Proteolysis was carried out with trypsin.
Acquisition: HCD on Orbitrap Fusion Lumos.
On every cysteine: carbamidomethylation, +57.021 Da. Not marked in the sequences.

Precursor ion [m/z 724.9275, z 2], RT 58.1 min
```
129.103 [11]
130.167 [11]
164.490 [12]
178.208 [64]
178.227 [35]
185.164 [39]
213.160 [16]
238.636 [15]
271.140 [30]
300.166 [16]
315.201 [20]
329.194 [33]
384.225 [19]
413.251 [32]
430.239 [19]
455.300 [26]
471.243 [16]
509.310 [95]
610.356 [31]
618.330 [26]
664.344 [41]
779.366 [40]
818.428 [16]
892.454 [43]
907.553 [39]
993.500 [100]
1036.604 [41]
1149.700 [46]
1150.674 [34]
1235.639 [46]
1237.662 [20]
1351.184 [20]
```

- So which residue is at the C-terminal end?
  Lysine, written K.

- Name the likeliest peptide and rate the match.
  GK[GG]LEAIITPPPAK
Reliability: firm, 99%

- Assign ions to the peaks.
  129.103 is y1-18, 300.166 is b2, 315.201 is y3, 413.251 is b3, 509.310 is y5, 610.356 is y6, 907.553 is y9, 1036.604 is y10, 1149.700 is y11

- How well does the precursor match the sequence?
  Theoretical m/z = 724.9272, thus error = +0.4 ppm.

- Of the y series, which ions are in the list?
  y3, y5, y6, y9, y10 and y11.